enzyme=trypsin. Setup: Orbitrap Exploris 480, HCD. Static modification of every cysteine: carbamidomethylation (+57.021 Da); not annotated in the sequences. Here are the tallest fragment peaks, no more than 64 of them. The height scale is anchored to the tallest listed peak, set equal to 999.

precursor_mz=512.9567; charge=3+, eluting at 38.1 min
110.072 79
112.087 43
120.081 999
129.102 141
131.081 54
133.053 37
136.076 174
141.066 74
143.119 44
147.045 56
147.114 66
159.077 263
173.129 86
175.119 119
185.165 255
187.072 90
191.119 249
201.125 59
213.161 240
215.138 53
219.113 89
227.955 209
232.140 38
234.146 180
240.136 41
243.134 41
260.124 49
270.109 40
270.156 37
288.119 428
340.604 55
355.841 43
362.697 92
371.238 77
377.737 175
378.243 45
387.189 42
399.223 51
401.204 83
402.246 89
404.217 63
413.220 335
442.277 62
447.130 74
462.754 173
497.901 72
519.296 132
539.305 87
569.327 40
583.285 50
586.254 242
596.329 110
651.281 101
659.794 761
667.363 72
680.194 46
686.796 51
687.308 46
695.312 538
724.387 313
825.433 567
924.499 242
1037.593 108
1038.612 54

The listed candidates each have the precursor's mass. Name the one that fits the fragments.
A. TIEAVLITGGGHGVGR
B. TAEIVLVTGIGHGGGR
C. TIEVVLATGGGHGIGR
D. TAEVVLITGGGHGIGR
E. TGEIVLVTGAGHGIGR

TGEIVLVTGAGHGIGR (E).

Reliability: 99%
Peak assignments:
- 110.072: immonium H
- 112.087: immonium R-NH3
- 131.081: a2
- 141.066: b2-H2O
- 159.077: b2
- 175.119: y1
- 232.140: y2
- 260.124: a3
- 270.109: b3-H2O
- 270.156: y5++
- 288.119: b3
- 362.697: y8++
- 399.223: internal GEIV
- 401.204: b4
- 402.246: y4
- 404.217: y9-H2O++
- 413.220: y9++
- 462.754: y10++
- 519.296: y11++
- 539.305: y5
- 596.329: y6
- 667.363: y7
- 724.387: y8
- 825.433: y9
- 924.499: y10
- 1037.593: y11